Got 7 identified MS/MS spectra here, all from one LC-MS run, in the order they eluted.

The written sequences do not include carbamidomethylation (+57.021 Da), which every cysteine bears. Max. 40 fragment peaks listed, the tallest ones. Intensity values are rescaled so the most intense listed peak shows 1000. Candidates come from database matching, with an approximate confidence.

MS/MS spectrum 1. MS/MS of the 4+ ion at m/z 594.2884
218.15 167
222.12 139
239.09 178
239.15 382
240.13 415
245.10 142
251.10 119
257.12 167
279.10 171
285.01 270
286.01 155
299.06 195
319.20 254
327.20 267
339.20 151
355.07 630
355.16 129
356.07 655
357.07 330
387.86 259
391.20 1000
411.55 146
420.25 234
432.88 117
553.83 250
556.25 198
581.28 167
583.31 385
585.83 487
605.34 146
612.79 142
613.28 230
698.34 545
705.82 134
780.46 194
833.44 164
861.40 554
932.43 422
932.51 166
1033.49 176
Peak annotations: 218.15 y2 +AK, 319.20 y3 +T, 420.25 y4 +T, 583.31 y5 +Y, 698.34 y6 +D, 861.40 y7 +Y, 932.43 y8 +A, 1033.49 y9 +T, 239.15 b2-H2O, 240.13 b2-NH3, 355.16 b3-NH3, 612.79 b10-H2O(2+), 613.28 b10-NH3(2+)
Possible identities:
1) QKDEHDKITM(ox)VTAYDYTTAK - 0.90
Explained intensity: 37%
Protein's organism: Roseburia intestinalis

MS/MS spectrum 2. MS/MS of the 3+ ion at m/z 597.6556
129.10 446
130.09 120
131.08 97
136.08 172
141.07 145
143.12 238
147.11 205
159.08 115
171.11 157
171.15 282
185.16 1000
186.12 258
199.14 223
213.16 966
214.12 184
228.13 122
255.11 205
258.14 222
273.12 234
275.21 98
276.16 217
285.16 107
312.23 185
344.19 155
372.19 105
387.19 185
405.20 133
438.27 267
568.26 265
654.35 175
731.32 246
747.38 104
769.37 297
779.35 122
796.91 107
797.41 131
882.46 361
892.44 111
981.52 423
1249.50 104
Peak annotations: 779.35 y7, 892.44 y8 +I, 747.38 y14(2+), 796.91 y15(2+) +V, 199.14 b2 +VV, 171.15 a2, 797.41 y15(2+) 13C
Possible identities:
1) VVVTTGVDKIDATSTER - 0.90
Explained intensity: 12%
Protein's organism: Roseburia intestinalis
Further peaks fit a co-eluting peptide: VLVLDTDYKK, charge 2, m/z 597.34; its peaks: 147.11 y1, 213.16 b2, 275.21 y2, 312.23 b3, 438.27 y3, 654.35 y5, 769.37 y6, 882.46 y7, 981.52 y8

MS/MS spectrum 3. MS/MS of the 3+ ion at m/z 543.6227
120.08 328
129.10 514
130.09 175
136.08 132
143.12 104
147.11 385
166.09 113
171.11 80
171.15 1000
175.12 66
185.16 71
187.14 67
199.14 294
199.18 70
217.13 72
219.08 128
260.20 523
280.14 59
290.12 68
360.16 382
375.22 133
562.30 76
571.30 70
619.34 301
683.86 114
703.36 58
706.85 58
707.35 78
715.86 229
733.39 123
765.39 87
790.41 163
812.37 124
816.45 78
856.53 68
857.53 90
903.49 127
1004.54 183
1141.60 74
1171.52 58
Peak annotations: 147.11 y1 +K, 260.20 y2 +L, 375.22 y3 +D, 619.34 y5 +PF, 733.39 y6 +N, 790.41 y7 +G, 903.49 y8 +L, 1004.54 y9 +T, 1141.60 y10 +H, 571.30 y10(2+), 715.86 y13(2+) +M(ox)AA, 765.39 y14(2+) +V, 199.14 b2 +VV, 129.10 y1-H2O, 130.09 y1-NH3, 562.30 y10-H2O(2+), 683.86 y13-CH4SO(2+), 706.85 y13-H2O(2+), 707.35 y13-NH3(2+), 171.15 a2, 143.12 int LG-CO, 171.11 int LG, 219.08 int M(ox)A, 280.14 int AAH, 290.12 int M(ox)AA, 360.16 int PFD, 120.08 imm. F
Possible identities:
1) VVM(ox)AAHTLGNPFDLK - 0.99
Explained intensity: 85%
Protein's organism: Roseburia intestinalis

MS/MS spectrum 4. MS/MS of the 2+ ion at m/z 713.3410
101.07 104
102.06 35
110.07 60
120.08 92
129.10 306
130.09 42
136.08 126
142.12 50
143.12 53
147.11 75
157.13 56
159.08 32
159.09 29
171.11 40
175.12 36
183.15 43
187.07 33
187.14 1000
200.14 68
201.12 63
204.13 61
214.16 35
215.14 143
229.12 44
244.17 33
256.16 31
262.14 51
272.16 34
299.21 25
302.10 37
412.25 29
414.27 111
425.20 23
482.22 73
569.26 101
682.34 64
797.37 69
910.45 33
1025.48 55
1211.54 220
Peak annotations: 147.11 y1 +K, 262.14 y2 +D, 425.20 y3 +Y, 482.22 y4 +G, 569.26 y5 +S, 682.34 y6 +L, 797.37 y7 +D, 910.45 y8 +I, 1025.48 y9 +D, 1211.54 y11 +GE, 215.14 b2 +TI, 272.16 b3 +G, 129.10 y1-H2O, 130.09 y1-NH3, 187.14 a2, 244.17 a3, 143.12 int IG-CO, 159.08 int GE-CO, 171.11 int IG, 187.07 int GE, 201.12 int LS, 229.12 int DI, 302.10 int GED, 102.06 imm. E, 136.08 imm. Y
Possible identities:
1) TIGEDIDLSGYDK - 0.99
Explained intensity: 77%
Protein's organism: Roseburia intestinalis

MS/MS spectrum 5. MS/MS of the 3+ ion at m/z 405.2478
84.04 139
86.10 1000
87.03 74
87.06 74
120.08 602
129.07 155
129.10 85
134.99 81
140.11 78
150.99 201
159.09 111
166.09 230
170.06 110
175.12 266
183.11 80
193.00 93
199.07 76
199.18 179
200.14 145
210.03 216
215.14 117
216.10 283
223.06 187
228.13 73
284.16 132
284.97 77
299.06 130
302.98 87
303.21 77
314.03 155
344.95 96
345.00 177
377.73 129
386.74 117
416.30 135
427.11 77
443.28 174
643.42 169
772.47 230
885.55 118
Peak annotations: 175.12 y1 +R, 303.21 y2 +K, 416.30 y3 +L, 643.42 y5 +NL, 772.47 y6 +E, 386.74 y6(2+), 885.55 y7 +L, 443.28 y7(2+), 216.10 b2 +TN, 200.14 y3-NH3(2+), 377.73 y6-H2O(2+), 199.07 b2-NH3, 228.13 int NI, 84.04 imm. E-H2O, 86.10 imm. L/I, 87.06 imm. N
Possible identities:
1) TNILENLLKR - 0.99
Explained intensity: 48%
Protein's organism: Roseburia intestinalis

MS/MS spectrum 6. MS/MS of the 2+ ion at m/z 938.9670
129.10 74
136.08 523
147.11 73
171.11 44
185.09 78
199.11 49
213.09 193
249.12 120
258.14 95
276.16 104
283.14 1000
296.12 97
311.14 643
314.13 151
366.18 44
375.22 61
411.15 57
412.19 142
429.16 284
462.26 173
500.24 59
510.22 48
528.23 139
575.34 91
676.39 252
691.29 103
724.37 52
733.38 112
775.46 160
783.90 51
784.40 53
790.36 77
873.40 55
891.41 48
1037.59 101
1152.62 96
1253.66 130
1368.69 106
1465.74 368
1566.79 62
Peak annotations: 147.11 y1 +K, 276.16 y2 +E, 375.22 y3 +V, 462.26 y4 +S, 575.34 y5 +L, 676.39 y6 +T, 775.46 y7 +V, 1037.59 y9 +VY, 1152.62 y10 +D, 1253.66 y11 +T, 1368.69 y12 +D, 1465.74 y13 +P, 733.38 y13(2+), 1566.79 y14 +T, 783.90 y14(2+), 311.14 b2 +YF, 412.19 b3 +T, 129.10 y1-H2O, 258.14 y2-H2O, 724.37 y13-H2O(2+), 283.14 a2, 171.11 int TP-CO, 185.09 int PD-CO, 199.11 int TP, 213.09 int PD, 249.12 int FT, 296.12 int TPD-H2O, 314.13 int TPD, 429.16 int PDTD, 528.23 int PDTDV, 691.29 int PDTDVY, 136.08 imm. Y, 784.40 y14(2+) 13C
Possible identities:
1) YFTPDTDVYVTLSVEK - 0.99
Explained intensity: 94%
Protein's organism: Roseburia intestinalis

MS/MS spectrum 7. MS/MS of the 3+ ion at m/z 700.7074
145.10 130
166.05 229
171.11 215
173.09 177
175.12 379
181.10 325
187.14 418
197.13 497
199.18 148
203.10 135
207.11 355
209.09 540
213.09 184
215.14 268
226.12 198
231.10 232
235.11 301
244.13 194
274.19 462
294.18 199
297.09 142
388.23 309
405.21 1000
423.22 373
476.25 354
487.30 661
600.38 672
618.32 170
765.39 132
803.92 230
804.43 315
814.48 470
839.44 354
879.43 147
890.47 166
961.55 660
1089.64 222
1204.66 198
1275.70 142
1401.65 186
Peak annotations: 175.12 y1 +R, 274.19 y2 +V, 388.23 y3 +N, 487.30 y4 +V, 600.38 y5 +L, 814.48 y7 +DV, 961.55 y8 +F, 1089.64 y9 +K, 1204.66 y10 +D, 1275.70 y11 +A, 803.92 y14(2+) +TET, 839.44 y15(2+) +A, 209.09 b2 +(pyro)-QP, 423.22 b4 +LT, 1401.65 b13, 405.21 b4-H2O, 476.25 b5-H2O, 181.10 a2, 294.18 a3, 145.10 int TA-CO, 173.09 int TA, 187.14 int LT-CO, 197.13 int LT-H2O, 203.10 int TE-CO, 213.09 int TE-H2O, 215.14 int LT, 231.10 int TE, 244.13 int DK, 804.43 y14(2+) 13C
Possible identities:
1) (pyro)-QPLTATETADKFDVLVNVR - 0.99
Explained intensity: 82%
Protein's organism: Roseburia intestinalis

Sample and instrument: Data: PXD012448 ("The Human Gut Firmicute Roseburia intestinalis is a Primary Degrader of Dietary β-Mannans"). This one is from Roseburia intestinalis L1-82. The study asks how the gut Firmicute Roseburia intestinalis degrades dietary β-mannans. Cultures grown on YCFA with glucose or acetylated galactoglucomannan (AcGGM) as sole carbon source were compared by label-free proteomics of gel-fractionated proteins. Sample details: strain: L1-82; genome: PRJNA30005; medium: YCFA with 0.5% acetylated galactoglucomannan; time: mid-exponential phase. Proteolysis was carried out with trypsin. Which instrument and fragmentation? Q Exactive and HCD.